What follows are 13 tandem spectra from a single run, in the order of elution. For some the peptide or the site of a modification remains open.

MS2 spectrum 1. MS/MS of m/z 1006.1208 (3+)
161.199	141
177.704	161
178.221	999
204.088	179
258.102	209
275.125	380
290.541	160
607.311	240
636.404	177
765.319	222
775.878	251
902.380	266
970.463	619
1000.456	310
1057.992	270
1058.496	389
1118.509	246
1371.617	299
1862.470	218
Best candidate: HHSHEHHPHGHHPHAHHPHEHGTHR
Certainty: 60%
Other contenders: something else [40%]
What each peak is:
275.125,b2
607.311,y5
765.319,b6
902.380,b7
970.463,y8
1000.456,p-NH3^3+
1057.992,y18^2+
1058.496,y18^2+ isotope
1371.617,y23^2+

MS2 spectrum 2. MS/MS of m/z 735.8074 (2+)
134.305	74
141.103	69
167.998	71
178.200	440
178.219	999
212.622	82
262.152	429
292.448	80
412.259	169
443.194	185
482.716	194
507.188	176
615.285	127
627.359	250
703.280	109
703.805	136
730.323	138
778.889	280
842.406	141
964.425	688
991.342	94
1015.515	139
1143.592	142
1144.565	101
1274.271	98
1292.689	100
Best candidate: M(ox)PFDPHDTHDSR
Certainty: 90%
What each peak is:
262.152,y2
443.194,b4-CH4SO
482.716,y8^2+
507.188,b4
615.285,y5
703.280,PHDTHD internal
703.805,p-CH4SO^2+
964.425,y8

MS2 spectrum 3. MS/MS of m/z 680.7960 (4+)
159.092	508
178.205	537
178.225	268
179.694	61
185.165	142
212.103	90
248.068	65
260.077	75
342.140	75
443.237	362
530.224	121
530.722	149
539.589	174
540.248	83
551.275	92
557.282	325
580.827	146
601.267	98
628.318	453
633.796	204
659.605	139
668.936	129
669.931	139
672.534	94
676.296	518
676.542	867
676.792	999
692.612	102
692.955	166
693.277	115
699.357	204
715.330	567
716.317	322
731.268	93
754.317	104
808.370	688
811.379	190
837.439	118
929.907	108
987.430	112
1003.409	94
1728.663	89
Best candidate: QC(cam)SKEDGGGWWYNRC(cam)HAANPNGR
Certainty: 90%
What each peak is:
159.092,imm. W
212.103,NP internal
443.237,y4
540.248,y5-NH3
557.282,y5
601.267,y14^3+
628.318,y6
633.796,y11^2+
676.296,p-H2O^4+
676.542,p-NH3^4+
676.792,p-NH3^4+ isotope
699.357,y7
715.330,y12^2+
731.268,b6-NH3
808.370,y13^2+
929.907,y15^2+

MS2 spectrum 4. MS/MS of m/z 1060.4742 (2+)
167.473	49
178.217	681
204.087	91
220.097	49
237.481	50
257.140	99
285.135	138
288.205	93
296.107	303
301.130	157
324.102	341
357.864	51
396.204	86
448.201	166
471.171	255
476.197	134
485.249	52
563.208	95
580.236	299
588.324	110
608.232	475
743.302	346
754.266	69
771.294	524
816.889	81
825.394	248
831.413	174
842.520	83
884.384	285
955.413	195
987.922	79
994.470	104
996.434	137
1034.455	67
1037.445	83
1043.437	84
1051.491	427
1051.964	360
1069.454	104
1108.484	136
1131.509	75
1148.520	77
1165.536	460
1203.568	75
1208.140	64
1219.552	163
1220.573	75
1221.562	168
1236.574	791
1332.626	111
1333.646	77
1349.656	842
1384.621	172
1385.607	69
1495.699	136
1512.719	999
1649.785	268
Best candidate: C(cam)YFHYLANGYNENNGRK
Certainty: 99%
What each peak is:
257.140,FH-CO internal
285.135,FH internal
296.107,a2
301.130,HY internal
324.102,b2
448.201,YFH internal
471.171,b3
485.249,HYLA internal
580.236,a4
588.324,y5
608.232,b4
743.302,a5
771.294,b5
816.889,y14-NH3^2+
825.394,y14^2+
831.413,y7
884.384,b6
955.413,b7
994.470,y8
1034.455,y9-NH3
1051.491,y9
1051.964,p-NH3^2+
1069.454,b8
1148.520,y10-NH3
1165.536,y10
1219.552,y11-NH3
1236.574,y11
1332.626,y12-NH3
1349.656,y12
1495.699,y13-NH3
1512.719,y13
1649.785,y14

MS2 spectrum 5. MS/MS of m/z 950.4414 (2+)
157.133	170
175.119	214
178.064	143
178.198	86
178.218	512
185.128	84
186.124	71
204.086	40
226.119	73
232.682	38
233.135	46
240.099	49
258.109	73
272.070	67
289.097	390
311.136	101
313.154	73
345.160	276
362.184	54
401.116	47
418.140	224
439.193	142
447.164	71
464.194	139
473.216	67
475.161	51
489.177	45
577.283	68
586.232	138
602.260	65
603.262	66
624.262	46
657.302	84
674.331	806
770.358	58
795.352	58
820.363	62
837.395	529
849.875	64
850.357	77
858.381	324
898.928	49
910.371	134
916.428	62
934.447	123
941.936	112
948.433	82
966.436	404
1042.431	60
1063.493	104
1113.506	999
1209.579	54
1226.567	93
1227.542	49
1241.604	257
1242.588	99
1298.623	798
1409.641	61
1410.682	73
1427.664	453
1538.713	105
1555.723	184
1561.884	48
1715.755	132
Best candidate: AIC(cam)QEGKFEYPIC(cam)ER
Certainty: 99%
What each peak is:
157.133,a2
175.119,y1
185.128,b2
186.124,GK internal
240.099,QE-H2O internal
258.109,QE internal
289.097,C(cam)Q internal
345.160,b3
418.140,C(cam)QE internal
447.164,y3-NH3
464.194,y3
473.216,b4
475.161,C(cam)QEG internal
577.283,y4
602.260,b5
657.302,y5-NH3
674.331,y5
770.358,b7-NH3
820.363,y6-NH3
837.395,y6
849.875,y13-NH3^2+
858.381,y13^2+
934.447,b8
941.936,p-NH3^2+
948.433,y7-H2O
966.436,y7
1063.493,b9
1113.506,y8
1241.604,y9
1298.623,y10
1427.664,y11
1555.723,y12
1715.755,y13

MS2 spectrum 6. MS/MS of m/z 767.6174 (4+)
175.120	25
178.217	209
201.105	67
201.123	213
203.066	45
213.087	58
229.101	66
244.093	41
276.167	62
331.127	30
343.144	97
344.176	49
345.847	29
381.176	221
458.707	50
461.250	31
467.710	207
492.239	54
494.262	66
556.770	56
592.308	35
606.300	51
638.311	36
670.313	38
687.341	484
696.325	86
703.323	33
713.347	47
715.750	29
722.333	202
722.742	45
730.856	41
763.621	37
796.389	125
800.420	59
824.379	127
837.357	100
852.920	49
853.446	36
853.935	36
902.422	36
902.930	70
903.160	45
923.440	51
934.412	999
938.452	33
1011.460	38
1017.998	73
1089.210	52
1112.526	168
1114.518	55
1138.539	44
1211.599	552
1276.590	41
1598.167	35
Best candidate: LGQEGVQREDVPPADLSDQVPDTESETR
Certainty: 90%
What each peak is:
175.120,y1
201.123,LS internal
203.066,SD internal
213.087,PD internal
244.093,DQ internal
276.167,y2
331.127,SDQ internal
381.176,PPAD internal
458.707,y8-H2O^2+
467.710,y8^2+
492.239,y4
494.262,PPADL internal
556.770,b10^2+
606.300,b11^2+
722.333,y6
796.389,b15^2+
837.357,y7
852.920,b16^2+
934.412,y8
1017.998,b19^2+
1112.526,b10
1211.599,b11

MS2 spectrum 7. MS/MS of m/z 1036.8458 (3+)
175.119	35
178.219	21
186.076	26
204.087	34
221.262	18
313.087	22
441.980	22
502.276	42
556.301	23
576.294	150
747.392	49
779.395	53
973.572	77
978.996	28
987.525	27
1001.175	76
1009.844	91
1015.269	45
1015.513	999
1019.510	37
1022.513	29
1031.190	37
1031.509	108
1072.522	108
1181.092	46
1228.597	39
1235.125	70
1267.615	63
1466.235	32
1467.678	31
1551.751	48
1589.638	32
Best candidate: TSAGM(ox)RQPQLISRDWHGVPGQVDAAMAGR
Certainty: 60%
Other contenders: something else [40%]
What each peak is:
175.119,y1
576.294,y6
779.395,b14^2+
1015.513,p-CH4SO^3+
1072.522,y11
1181.092,y22^2+
1228.597,y13
1551.751,y15

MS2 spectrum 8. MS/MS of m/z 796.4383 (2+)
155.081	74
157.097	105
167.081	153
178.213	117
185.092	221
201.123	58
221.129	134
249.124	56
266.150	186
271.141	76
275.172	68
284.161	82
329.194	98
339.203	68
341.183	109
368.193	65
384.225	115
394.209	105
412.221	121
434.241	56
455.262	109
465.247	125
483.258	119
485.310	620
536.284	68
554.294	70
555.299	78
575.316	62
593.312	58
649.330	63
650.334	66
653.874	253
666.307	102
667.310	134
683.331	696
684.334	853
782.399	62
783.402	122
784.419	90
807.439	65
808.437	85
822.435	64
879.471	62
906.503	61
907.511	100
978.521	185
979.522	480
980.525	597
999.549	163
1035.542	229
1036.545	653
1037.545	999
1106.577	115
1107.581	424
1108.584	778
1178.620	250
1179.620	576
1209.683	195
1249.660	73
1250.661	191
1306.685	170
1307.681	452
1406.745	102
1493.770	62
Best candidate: EVGPPLSQEAVPLQK
Certainty: 90%
What each peak is:
201.123,a2
275.172,y2
485.310,y4
575.316,b6-H2O
653.874,y12^2+
999.549,y9
1107.581,b11
1209.683,y11

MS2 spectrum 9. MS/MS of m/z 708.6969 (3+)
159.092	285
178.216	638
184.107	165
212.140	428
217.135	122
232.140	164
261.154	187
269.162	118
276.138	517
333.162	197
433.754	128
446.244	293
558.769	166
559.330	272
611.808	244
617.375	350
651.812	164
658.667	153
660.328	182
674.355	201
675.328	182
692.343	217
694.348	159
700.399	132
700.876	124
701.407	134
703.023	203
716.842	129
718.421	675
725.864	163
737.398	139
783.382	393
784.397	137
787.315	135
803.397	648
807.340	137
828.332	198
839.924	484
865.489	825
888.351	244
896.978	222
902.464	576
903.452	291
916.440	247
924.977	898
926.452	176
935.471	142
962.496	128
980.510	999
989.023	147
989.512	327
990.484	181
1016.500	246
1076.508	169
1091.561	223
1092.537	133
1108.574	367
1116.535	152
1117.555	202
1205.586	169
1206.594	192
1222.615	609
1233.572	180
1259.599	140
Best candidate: M(ox)KGLIDEVNQDFTSRINK
Certainty: 99%
What each peak is:
212.140,b2-CH4SO
261.154,y2
269.162,b3-CH4SO
276.138,b2
333.162,b3
446.244,b4
559.330,b5
611.808,y10^2+
617.375,y5
674.355,b6
703.023,p-NH3^3+
718.421,y6
725.864,y12^2+
783.382,y13^2+
803.397,b7
839.924,y14^2+
865.489,y7
902.464,b8
924.977,y16^2+
980.510,y8
989.023,y17^2+
1016.500,b9
1108.574,y9
1205.586,y10-NH3
1206.594,y10-NH3 isotope
1222.615,y10
1259.599,b11

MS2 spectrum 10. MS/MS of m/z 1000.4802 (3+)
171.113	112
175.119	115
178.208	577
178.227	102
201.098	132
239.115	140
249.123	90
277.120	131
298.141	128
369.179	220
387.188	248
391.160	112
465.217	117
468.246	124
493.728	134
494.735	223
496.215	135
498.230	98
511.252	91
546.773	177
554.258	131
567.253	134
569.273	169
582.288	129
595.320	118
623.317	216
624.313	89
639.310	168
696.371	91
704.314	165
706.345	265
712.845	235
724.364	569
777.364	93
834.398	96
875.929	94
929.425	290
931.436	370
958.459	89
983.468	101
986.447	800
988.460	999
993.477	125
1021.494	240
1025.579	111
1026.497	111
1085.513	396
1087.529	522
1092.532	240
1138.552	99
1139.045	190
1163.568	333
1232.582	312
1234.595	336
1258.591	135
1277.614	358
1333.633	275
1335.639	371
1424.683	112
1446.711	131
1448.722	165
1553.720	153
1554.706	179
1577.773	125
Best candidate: unidentified

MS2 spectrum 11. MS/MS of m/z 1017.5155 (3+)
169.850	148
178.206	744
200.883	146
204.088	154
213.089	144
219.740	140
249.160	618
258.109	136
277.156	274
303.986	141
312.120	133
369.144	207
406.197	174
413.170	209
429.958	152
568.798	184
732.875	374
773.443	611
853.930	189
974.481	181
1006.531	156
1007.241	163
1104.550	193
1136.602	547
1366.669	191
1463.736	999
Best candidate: YLEEQLTNLIQNQPETPEHPEVTSLK
Certainty: 90%
What each peak is:
249.160,a2
258.109,EQ internal
277.156,b2
406.197,b3
568.798,y10^2+
773.443,y7
1104.550,b9
1136.602,y10
1366.669,y12
1463.736,y13

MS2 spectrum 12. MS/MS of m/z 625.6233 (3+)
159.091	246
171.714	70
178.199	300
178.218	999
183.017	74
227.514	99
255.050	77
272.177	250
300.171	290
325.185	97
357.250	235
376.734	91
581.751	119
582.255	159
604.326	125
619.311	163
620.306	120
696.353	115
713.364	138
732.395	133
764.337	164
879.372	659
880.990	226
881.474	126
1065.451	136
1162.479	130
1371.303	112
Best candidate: LWLEGNPWDC(cam)SC(cam)PLK
Certainty: 90%
What each peak is:
159.091,imm. W
272.177,a2
300.171,b2
357.250,y3
581.751,y9^2+
582.255,y9^2+ isotope
713.364,b6
764.337,y6
879.372,y7
1065.451,y8

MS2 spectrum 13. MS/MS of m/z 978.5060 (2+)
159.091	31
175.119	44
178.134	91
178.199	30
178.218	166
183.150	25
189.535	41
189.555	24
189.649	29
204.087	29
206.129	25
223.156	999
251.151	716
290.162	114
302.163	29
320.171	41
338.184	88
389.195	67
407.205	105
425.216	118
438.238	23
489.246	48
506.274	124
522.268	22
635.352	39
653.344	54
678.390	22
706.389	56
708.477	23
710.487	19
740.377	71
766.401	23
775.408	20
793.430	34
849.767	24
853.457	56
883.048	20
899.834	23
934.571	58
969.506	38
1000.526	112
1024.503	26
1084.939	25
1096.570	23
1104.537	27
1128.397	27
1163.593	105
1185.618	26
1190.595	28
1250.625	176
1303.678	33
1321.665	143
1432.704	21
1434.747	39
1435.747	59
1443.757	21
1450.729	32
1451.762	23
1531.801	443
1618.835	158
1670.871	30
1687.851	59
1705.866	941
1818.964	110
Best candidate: HISSPLASYFLSFPYAR
Certainty: 99%
What each peak is:
175.119,y1
223.156,a2
251.151,b2
320.171,b3-H2O
338.184,b3
407.205,b4-H2O
425.216,b4
489.246,y4-NH3
506.274,y4
522.268,b5
635.352,b6
653.344,y5
706.389,b7
740.377,y6
766.401,y13^2+
775.408,b8-H2O
793.430,b8
853.457,y7
969.506,p-H2O^2+
1000.526,y8
1163.593,y9
1250.625,y10
1303.678,b12
1321.665,y11
1434.747,y12
1435.747,y12 isotope
1450.729,b13
1531.801,y13
1618.835,y14
1687.851,y15-H2O
1705.866,y15
1818.964,y16

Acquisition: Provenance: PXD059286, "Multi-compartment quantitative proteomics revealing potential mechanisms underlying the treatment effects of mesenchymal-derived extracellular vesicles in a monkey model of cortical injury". The biological material was derived from Macaca mulatta. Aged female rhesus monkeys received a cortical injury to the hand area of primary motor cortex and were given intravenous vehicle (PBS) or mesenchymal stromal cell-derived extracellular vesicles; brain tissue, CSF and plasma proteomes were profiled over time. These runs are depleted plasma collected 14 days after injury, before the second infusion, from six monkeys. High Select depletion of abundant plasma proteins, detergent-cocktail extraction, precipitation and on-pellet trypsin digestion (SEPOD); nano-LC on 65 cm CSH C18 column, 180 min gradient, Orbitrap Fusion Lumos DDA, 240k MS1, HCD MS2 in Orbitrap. Sample details: material: depleted plasma; health: cortical injury of primary motor cortex; time: 14 days after injury (before second infusion). enzyme=trypsin. Fragmentation: HCD; instrument: Orbitrap Fusion Lumos.